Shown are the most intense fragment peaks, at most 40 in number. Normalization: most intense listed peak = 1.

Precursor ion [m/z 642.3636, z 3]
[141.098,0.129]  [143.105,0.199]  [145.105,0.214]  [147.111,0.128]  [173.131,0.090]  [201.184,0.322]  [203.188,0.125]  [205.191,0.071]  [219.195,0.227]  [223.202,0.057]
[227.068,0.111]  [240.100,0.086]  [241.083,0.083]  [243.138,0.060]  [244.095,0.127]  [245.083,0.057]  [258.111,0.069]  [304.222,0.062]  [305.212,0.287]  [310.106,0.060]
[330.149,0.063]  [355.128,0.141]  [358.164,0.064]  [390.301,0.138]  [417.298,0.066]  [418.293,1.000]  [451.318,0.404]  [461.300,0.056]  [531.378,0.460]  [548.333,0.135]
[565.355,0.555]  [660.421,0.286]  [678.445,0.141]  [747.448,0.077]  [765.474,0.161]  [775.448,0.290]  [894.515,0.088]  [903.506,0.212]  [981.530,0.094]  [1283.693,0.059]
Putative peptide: [iTRAQ8plex]-IIEDQQESLNK[iTRAQ8plex] - secure
Elemental formula: C69[13C]14H141N21[15N]2O28
Precursor error: -1.9 ppm
Backbone bonds with an ion: 10 of 10
Species: Homo sapiens
Observed mass: 1924.069 Da
Order not fixed by the main ion series: none
Labelled peaks:
305.212	tag ion
390.301	a1
418.293	b1
451.318	y1
531.378	b2
548.333	y2-17
565.355	y2
660.421	b3
678.445	y3
747.448	a4
765.474	y4
775.448	b4
894.515	y5
903.506	b5

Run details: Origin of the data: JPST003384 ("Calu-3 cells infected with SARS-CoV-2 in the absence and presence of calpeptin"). The sample material stems from Homo sapiens. Recorded for this sample: strain: Calu-3; material: cells. Cleavage enzyme: trypsin. Spectra from TripleTOF 5600.